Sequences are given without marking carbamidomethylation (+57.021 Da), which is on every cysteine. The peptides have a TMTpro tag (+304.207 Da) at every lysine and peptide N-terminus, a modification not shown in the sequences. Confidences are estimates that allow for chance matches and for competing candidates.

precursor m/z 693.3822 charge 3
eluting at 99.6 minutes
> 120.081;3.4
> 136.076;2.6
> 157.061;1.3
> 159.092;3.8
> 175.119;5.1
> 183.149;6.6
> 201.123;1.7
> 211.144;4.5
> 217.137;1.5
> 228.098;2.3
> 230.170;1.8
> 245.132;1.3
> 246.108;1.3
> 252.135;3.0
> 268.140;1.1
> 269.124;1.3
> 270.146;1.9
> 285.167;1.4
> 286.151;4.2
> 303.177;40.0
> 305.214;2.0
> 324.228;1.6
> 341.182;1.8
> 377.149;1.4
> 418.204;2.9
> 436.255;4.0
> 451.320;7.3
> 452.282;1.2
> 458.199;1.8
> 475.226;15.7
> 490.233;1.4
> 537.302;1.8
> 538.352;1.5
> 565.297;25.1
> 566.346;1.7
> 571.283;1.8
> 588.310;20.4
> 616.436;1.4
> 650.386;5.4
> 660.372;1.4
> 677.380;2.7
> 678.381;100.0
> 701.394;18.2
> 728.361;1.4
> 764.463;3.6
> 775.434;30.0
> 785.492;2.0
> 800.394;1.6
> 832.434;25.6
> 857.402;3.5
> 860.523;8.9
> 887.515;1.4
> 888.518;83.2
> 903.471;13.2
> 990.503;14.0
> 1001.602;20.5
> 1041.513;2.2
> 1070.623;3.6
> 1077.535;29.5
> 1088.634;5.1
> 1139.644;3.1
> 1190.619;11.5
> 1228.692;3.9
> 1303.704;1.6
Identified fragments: y1 (175.119); int. LP-CO (183.149); int. IS (201.123); int. LP (211.144); int. ML-CO (217.137); int. SSA-H2O (228.098); int. ML (245.132); int. SSA (246.108); y2-H2O (285.167); y2-NH3 (286.151); y2 (303.177); cleaved tag (305.214); int. LPI (324.228); int. SSAM (377.149); y3 (418.204); b1 (436.255); y4-NH3 (458.199); y4 (475.226); a2 (537.302); b2 (565.297); y5-NH3 (571.283); y5 (588.310); a3 (650.386); b3-H2O (660.372); b3 (678.381); y6 (701.394); b4 (775.434); y7 (832.434); a5 (860.523); b5 (888.518); y8 (903.471); y9 (990.503); b6 (1001.602); b7-H2O (1070.623); y10 (1077.535); b7 (1088.634); y11 (1190.619); b9-H2O (1228.692); y12 (1303.704)
Leading candidate: MELPIISSAMLIGDQR
Confidence: 0.99
Modified residues: only the fixed ones
Chemical formula: C84[13C]7H157N21[15N]2O27S2
Monoisotopic mass: 2077.1236 Da
Error: +0.6 ppm
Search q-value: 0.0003
Protein: Long-chain-fatty-acid--CoA ligase ACSBG1 (Acsbg1, Q924N5)
Location: 586-601
Stretches of unproven order: none

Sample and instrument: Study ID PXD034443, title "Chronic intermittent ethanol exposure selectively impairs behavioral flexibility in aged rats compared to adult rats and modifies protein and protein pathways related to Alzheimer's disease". Species: Rattus norvegicus. Recorded for this sample: material: hippocampus; time: young adult (8 weeks old at start); tmt mix: ethanol gavage and water gavage rats; fraction: 15. The sample was digested using trypsin. Data acquired on Q Exactive HF.